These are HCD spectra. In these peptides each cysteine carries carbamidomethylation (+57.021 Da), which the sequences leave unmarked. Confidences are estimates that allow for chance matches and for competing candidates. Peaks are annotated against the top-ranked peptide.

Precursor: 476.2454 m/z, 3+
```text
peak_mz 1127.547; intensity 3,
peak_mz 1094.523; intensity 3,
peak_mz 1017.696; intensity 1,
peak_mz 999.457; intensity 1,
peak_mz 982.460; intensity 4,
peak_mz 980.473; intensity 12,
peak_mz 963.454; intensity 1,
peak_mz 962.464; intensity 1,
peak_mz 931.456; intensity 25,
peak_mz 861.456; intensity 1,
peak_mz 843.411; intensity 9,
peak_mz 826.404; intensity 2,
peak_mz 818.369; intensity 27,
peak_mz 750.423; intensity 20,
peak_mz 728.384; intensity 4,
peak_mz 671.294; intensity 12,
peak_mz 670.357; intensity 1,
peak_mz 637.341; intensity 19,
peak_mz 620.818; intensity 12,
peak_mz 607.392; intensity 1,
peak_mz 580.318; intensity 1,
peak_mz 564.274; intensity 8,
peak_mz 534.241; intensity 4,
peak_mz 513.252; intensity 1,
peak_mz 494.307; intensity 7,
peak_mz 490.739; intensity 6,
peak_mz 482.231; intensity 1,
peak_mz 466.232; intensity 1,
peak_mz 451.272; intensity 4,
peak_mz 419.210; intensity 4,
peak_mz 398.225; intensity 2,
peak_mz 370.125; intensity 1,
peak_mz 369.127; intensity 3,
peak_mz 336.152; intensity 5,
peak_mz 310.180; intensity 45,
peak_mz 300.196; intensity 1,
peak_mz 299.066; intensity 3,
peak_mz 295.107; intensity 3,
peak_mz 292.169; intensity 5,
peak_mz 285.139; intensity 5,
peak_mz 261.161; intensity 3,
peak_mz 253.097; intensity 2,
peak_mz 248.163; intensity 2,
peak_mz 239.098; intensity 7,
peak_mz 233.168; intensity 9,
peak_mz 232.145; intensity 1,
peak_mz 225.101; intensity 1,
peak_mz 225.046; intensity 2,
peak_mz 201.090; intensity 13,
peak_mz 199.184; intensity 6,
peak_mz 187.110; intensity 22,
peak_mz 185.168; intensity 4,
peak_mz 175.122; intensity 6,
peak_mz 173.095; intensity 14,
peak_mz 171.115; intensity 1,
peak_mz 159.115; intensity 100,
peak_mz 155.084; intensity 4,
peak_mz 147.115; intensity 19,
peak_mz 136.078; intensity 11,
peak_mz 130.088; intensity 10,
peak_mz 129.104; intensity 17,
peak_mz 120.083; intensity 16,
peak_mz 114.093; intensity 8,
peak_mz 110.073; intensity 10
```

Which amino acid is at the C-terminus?
Lysine, symbol K.

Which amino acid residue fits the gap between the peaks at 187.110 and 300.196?
That is a gap of 113.086, so it matches leucine or isoleucine (L/I) (residue mass 113.084).

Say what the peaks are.
H immonium = 110.073 | F immonium = 120.083 | y(1)-18 = 129.104 | y(1)-17 = 130.088 | Y immonium = 136.078 | y(1) = 147.115 | a(2) = 159.115 | b(2) = 187.110 | HD-28 internal = 225.101 | IF-28 internal = 233.168 | HD internal = 253.097 | IF internal = 261.161 | FH internal = 285.139 | y(2)-18 = 292.169 | b(3) = 300.196 | y(2) = 310.180 | IFH internal = 398.225 | DRF internal = 419.210 | y(7)-17^2+ = 482.231 | y(7)^2+ = 490.739 | IFHD internal = 513.252 | DRFD internal = 534.241 | y(8)^2+ = 564.274 | y(9)^2+ = 620.818 | y(10)^2+ = 670.357 | y(5) = 728.384 | y(6) = 843.411 | y(7)-18 = 962.464 | y(7)-17 = 963.454 | y(7) = 980.473 | y(8) = 1127.547

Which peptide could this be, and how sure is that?
- SVIFHDRFDYK	0.99

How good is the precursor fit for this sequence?
Using the theoretical m/z of 476.2420, one obtains an error of +7.2 ppm.